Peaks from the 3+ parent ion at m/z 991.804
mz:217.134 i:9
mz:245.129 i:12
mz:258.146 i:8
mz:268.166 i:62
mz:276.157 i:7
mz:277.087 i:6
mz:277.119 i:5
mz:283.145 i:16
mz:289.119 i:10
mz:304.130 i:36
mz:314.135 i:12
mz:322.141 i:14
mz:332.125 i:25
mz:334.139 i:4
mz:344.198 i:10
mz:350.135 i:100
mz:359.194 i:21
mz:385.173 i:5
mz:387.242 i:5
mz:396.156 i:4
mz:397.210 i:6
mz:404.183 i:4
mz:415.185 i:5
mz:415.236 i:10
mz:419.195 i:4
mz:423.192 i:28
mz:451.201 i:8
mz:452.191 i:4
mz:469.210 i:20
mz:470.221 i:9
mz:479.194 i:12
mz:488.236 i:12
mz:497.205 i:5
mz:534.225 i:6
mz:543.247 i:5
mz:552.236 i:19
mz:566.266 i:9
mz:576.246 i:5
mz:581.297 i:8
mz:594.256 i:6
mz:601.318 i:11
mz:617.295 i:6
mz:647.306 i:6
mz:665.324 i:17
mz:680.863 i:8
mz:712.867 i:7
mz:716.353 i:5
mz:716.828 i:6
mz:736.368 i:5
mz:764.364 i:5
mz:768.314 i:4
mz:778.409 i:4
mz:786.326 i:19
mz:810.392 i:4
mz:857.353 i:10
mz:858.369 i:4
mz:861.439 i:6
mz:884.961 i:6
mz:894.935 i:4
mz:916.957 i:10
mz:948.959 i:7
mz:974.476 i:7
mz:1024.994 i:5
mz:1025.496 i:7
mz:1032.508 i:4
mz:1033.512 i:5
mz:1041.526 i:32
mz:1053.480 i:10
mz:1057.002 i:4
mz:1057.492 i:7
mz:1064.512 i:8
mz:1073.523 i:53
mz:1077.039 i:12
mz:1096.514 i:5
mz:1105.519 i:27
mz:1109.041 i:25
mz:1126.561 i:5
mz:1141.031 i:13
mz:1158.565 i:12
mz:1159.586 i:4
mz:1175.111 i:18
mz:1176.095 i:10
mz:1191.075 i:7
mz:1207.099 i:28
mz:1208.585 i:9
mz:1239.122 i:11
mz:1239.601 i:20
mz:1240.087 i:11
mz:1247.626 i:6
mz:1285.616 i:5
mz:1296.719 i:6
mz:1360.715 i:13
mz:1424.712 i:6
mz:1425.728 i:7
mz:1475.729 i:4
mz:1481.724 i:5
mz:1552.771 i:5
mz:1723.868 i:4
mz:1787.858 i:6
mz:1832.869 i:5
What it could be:
  EGYFPVAPTDTQQDIRTEM(+15.99)ILEM(+15.99)EK 99%
Chemical formula: C128H201N31O46S2; Intensity explained: 61%; Cleavages seen: 14 of 24; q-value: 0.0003; Source protein: Glutamine synthetase (glnA, A0A0K2G9R8); Organism: Nitrospira moscoviensis; Neutral mass: 2972.390 Da; Stretches of unproven order: E1-Y3, T9-D10, T11-D14, I15-E18, E24-K25
Matched peaks:
y2	276.157
y3	423.192
y4	552.236
y5	665.324
y6	778.409
y11	1424.712
y11^2+	712.867
y15^2+	948.959
y17^2+	1057.002
y18^2+	1105.519
y19^2+	1141.031
y21^2+	1239.122
b3	350.135
b4	497.205
b5	594.256
b7	764.364
b18^2+	1024.994
y2-18	258.146
y3-64	359.194
y4-64	488.236
y4-18	534.225
y5-64	601.318
y5-18	647.306
y7-64	861.439
y11-64	1360.715
y11-64^2+	680.863
y15-64^2+	916.957
y18-64^2+	1073.523
y18-18^2+	1096.514
y19-64^2+	1109.041
y21-64^2+	1207.099
b3-18	332.125
b4-18	479.194
b5-18	576.246
a3	322.141
a4	469.210
a5	566.266
a7	736.368
PVA internal	268.166
PTD internal	314.135
FPV internal	344.198
APTD internal	385.173
PTDT internal	415.185
FPVA internal	415.236
PTDTQ internal	543.247
PVAPTD internal	581.297
b18^2+ isotope	1025.496

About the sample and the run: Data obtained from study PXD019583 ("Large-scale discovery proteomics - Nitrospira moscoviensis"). Taxon: Nitrospira moscoviensis. Sample conditions: strain: M-1; genome: NZ_CP011801.1; material: cells; medium: NOB mineral salts medium with nitrite; setting: membrane bioreactor, steady state; extract: membrane protein fraction (DDM solubilised). Proteins were cut into peptides with trypsin. Measurements were performed with Q Exactive as the instrument.